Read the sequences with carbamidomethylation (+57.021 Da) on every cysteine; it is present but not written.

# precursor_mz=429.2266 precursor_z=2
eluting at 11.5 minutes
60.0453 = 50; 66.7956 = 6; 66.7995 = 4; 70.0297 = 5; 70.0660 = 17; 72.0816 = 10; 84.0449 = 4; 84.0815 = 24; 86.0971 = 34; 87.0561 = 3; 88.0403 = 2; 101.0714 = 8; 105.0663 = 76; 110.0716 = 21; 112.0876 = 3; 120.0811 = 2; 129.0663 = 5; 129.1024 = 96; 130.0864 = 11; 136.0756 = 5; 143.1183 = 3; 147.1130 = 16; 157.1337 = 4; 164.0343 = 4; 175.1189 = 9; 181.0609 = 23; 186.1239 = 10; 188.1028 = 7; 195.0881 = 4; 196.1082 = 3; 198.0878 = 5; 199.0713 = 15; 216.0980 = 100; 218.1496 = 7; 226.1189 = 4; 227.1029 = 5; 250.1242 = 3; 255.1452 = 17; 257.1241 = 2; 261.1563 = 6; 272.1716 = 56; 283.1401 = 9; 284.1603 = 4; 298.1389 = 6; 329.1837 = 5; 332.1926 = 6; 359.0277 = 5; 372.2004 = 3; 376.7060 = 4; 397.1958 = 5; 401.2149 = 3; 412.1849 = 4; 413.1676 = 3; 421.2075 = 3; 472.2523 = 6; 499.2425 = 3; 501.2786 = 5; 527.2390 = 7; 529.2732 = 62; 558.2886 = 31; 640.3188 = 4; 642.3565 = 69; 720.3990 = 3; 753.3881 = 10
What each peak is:
* 175.1189 = y1
* 272.1716 = y2
* 401.2149 = y3
* 472.2523 = y4
* 529.2732 = y5
* 642.3565 = y6
* 216.0980 = b2
* 329.1837 = b3
* 255.1452 = y2-NH3
* 753.3881 = y7-NH3
* 376.7060 = y7-H2O(2+)
* 198.0878 = b2-H2O
* 199.0713 = b2-NH3
* 60.0453 = a1
* 188.1028 = a2
* 129.0663 = GA internal
* 227.1029 = EP internal
* 298.1389 = AEP internal
* 70.0660 = P immonium
* 84.0449 = E-H2O immonium
* 86.0971 = L/I immonium
* 101.0714 = Q immonium
* 112.0876 = R-NH3 immonium
Matches:
* SQLGAEPR: 99%
Mods: none; Theoretical neutral mass: 856.4403 Da; Mass error: -1.9 ppm; Intensity explained: 53%; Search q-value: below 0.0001; Protein: STAS/SEC14 domain-containing protein (MXAN_7297, Q1CW13); Protein positions: 73-80; Organism: Myxococcus xanthus

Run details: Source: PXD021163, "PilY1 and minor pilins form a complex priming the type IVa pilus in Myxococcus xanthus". The sample was sourced from Myxococcus xanthus DK 1622. Recorded for this sample: strain: DK1622 derivative. Proteins were cut into peptides with trypsin. Measured on Q Exactive.